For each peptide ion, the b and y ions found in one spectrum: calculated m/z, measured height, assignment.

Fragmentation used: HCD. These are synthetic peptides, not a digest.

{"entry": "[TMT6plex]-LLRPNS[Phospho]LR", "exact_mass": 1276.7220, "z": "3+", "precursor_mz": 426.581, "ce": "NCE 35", "ms2": [[175.12,100,"y1"],[288.20,70,"y2"],[306.72,77,"b3 2+"],[333.65,6,"y5 2+"],[343.25,78,"b1"],[355.25,17,"b4 2+"],[412.27,37,"b5 2+"],[456.34,46,"b2"]]}

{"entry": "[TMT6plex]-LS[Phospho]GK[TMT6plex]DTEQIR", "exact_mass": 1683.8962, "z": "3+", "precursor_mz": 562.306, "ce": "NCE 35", "ms2": [[175.12,100,"y1"],[288.20,7,"y2"],[343.25,32,"b1"],[416.26,34,"y3"],[462.77,7,"b4 2+"],[510.25,5,"b2"],[520.28,33,"b5 2+"],[545.30,8,"y4"],[559.82,9,"y7 2+"],[570.81,4,"b6 2+"],[588.33,92,"y8 2+"],[635.33,19,"b7 2+"],[646.35,83,"y5"],[671.83,3,"y9 2+"],[699.36,30,"b8 2+"],[755.90,11,"b9 2+"],[761.38,12,"y6"]]}

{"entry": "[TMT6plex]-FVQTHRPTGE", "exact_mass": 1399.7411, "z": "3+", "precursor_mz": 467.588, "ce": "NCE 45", "ms2": [[148.06,18,"y1"],[205.08,7,"y2"],[306.13,4,"y3"],[348.67,4,"y6 2+"],[377.24,100,"b1"],[403.18,8,"y4"],[476.31,40,"b2"],[499.79,1,"b6 2+"],[559.28,11,"y5"],[604.37,12,"b3"],[696.34,9,"y6"],[705.41,3,"b4"],[797.39,4,"y7"],[842.47,1,"b5"]]}

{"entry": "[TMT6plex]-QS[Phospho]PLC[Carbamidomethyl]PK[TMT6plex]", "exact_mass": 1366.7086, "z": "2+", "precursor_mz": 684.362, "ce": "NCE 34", "ms2": [[358.23,38,"b1"],[376.28,19,"y1"],[473.33,100,"y2"],[525.23,19,"b2"],[633.36,30,"y3"],[735.36,7,"b4"],[746.44,6,"y4"],[843.50,98,"y5"],[895.39,5,"b5"]]}

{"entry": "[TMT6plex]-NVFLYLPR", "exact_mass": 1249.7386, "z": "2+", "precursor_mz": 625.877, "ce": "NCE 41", "ms2": [[175.12,28,"y1"],[272.17,37,"y2"],[344.21,47,"b1"],[385.26,8,"y3"],[443.28,49,"b2"],[548.32,11,"y4"],[590.35,86,"b3"],[661.40,11,"y5"],[703.43,100,"b4"],[808.47,19,"y6"],[866.50,43,"b5"],[907.54,13,"y7"],[979.58,6,"b6"]]}

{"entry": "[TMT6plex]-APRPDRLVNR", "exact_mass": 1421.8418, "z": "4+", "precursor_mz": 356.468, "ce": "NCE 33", "ms2": [[175.12,23,"y1"],[277.68,27,"b3 2+"],[289.16,35,"y2"],[290.50,8,"y7 3+"],[301.21,65,"b1"],[308.19,16,"b6 3+"],[329.21,48,"y5 2+"],[374.89,18,"y9 3+"],[383.72,42,"b5 2+"],[386.72,13,"y6 2+"],[388.23,31,"y3"],[435.25,100,"y7 2+"],[501.31,26,"y4"]]}

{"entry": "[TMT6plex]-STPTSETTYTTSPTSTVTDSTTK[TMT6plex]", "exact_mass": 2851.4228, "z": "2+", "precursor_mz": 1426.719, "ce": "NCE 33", "ms2": [[317.20,16,"b1"],[376.28,40,"y1"],[418.25,47,"b2"],[477.32,19,"y2"],[578.37,13,"y3"],[616.35,12,"b4"],[665.40,100,"y4"],[703.38,14,"b5"],[780.43,14,"y5"],[832.42,32,"b6"],[881.48,32,"y6"],[933.47,27,"b7"],[980.55,20,"y7"],[1034.52,22,"b8"],[1168.63,9,"y9"],[1197.58,36,"b9"],[1298.63,24,"b10"],[1366.73,46,"y11"],[1399.68,15,"b11"],[1453.76,25,"y12"],[1486.71,24,"b12"],[1554.81,14,"y13"],[1655.85,13,"y14"]]}

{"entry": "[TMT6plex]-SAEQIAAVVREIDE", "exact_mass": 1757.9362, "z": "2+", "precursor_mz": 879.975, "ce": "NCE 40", "ms2": [[148.06,3,"y1"],[263.09,12,"y2"],[317.20,67,"b1"],[376.17,2,"y3"],[388.24,38,"b2"],[505.21,1,"y4"],[517.28,68,"b3"],[627.87,17,"b10 2+"],[645.34,100,"b4"],[661.32,9,"y5"],[692.39,14,"b11 2+"],[748.94,6,"b12 2+"],[758.42,40,"b5"],[760.38,10,"y6"],[806.45,28,"b13 2+"],[829.46,36,"b6"],[859.45,5,"y7"],[900.50,54,"b7"],[930.49,9,"y8"],[999.57,18,"b8"],[1001.53,18,"y9"],[1098.64,7,"b9"],[1114.61,11,"y10"],[1242.67,11,"y11"],[1371.71,4,"y12"],[1383.78,4,"b11"],[1442.75,5,"y13"]]}

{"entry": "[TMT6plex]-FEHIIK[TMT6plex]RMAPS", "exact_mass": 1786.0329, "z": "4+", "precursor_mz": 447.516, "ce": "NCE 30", "ms2": [[203.10,20,"y2"],[274.14,1,"y3"],[322.17,42,"b3 2+"],[377.24,12,"b1"],[378.72,6,"b4 2+"],[409.59,1,"b6 3+"],[427.93,11,"y9 3+"],[459.77,13,"y6 2+"],[461.63,4,"b7 3+"],[470.94,1,"y10 3+"],[505.31,6,"b8 3+"],[506.28,58,"b2"],[516.32,100,"y7 2+"],[528.99,36,"b9 3+"],[572.86,89,"y8 2+"],[641.39,7,"y9 2+"],[643.34,34,"b3"],[705.91,2,"y10 2+"]]}

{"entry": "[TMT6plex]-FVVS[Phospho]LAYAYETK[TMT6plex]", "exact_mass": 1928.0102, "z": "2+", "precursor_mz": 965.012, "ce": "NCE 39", "ms2": [[376.28,54,"y1"],[377.24,100,"b1"],[476.31,75,"b2"],[477.32,49,"y2"],[575.38,24,"b3"],[606.37,29,"y3"],[769.43,28,"y4"],[840.47,21,"y5"],[1003.53,19,"y6"],[1074.57,16,"y7"],[1187.65,3,"y8"]]}

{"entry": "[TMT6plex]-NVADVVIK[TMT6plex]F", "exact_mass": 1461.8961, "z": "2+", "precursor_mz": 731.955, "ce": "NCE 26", "ms2": [[344.21,13,"b1"],[443.28,20,"b2"],[514.32,13,"b3"],[523.34,16,"y2"],[629.35,58,"b4"],[649.42,100,"b8 2+"],[728.41,26,"b5"],[735.50,14,"y4"],[827.48,18,"b6"],[834.57,43,"y5"],[940.57,11,"b7"],[949.59,17,"y6"],[1020.63,38,"y7"],[1119.70,19,"y8"]]}

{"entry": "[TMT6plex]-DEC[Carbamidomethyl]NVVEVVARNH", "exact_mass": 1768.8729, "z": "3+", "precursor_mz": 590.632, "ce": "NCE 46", "ms2": [[156.08,42,"y1"],[249.13,3,"y4 2+"],[270.12,19,"y2"],[298.67,3,"y5 2+"],[345.20,47,"b1"],[426.22,6,"y3"],[474.24,69,"b2"],[497.26,20,"y4"],[596.33,23,"y5"],[634.27,53,"b3"],[695.39,17,"y6"],[748.31,100,"b4"],[824.44,21,"y7"],[847.38,19,"b5"],[923.51,8,"y8"],[946.45,3,"b6"],[1075.49,2,"b7"]]}

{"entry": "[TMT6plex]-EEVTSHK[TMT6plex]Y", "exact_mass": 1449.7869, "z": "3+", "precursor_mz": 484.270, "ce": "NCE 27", "ms2": [[182.08,36,"y1"],[338.70,72,"y3 2+"],[382.22,30,"y4 2+"],[432.74,27,"y5 2+"],[456.73,56,"b6 2+"],[488.26,48,"b2"],[539.34,100,"y2"],[587.32,27,"b3"],[688.37,30,"b4"],[763.43,19,"y4"],[775.40,87,"b5"]]}